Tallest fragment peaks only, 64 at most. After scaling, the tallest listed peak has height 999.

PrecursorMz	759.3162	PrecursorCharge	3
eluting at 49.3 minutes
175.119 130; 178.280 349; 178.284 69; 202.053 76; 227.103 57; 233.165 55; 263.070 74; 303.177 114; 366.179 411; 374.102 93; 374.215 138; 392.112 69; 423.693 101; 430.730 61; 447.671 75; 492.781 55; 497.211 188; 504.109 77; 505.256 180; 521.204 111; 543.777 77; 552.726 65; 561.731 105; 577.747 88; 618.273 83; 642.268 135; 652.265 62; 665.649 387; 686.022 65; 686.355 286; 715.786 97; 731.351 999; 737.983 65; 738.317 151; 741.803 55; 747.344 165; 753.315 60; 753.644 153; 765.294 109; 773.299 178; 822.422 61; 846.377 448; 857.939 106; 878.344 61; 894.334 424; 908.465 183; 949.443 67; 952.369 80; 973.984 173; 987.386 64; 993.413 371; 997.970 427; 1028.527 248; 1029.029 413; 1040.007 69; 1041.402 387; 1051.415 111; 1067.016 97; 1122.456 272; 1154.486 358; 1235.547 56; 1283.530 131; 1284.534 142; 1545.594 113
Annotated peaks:
* 175.119 = y1 +R
* 303.177 = y2 +Q
* 374.215 = y3 +A
* 505.256 = y4 +M
* 731.351 = y6 +PE
* 366.179 = y6^2
* 846.377 = y7 +D
* 423.693 = y7^2
* 993.413 = y8 +M[Oxidation]
* 497.211 = y8^2
* 1122.456 = y9 +E
* 561.731 = y9^2
* 1235.547 = y10 +L
* 618.273 = y10^2
* 765.294 = b6
* 894.334 = b7 +E
* 447.671 = b7^2
* 1041.402 = b8 +F
* 521.204 = b8^2
* 1154.486 = b9 +L
* 577.747 = b9^2
* 1283.530 = b10 +E
* 642.268 = b10^2
* 715.786 = b11^2 +M[Oxidation]
* 1545.594 = b12 +D
* 773.299 = b12^2
* 987.386 = b16^2
* 1051.415 = b17^2 +Q
* 552.726 = y9-H2O^2
* 737.983 = precursor-CH4SO^3
* 753.315 = precursor-H2O^3
* 753.644 = precursor-NH3^3
* 227.103 = internal PE
* 263.070 = internal M[Oxidation]D
* 374.102 = internal M[Oxidation]DE-H2O
* 392.112 = internal M[Oxidation]DE
* 738.317 = precursor-CH4SO^3 13C
* 1284.534 = b10 13C
Proposed peptide: KM[Oxidation]DENMEFLEM[Oxidation]DPEMAQR (prob. 55%); else KMDENM[Oxidation]EFLEM[Oxidation]DPEMAQR (prob. 40%)
The fragments leave the site open.
Observed mass: 2274.927 Da

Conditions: Sample from Bacillus subtilis subsp. subtilis str. 168. Experimental condition: strain: 168; material: cells, soluble proteome; treatment: in-cell crosslinking with DSSO; extract: crosslinked peptides enriched by cation exchange and size exclusion chromatography. Proteins were cut into peptides with trypsin. Note that the instrument was Orbitrap Fusion Lumos.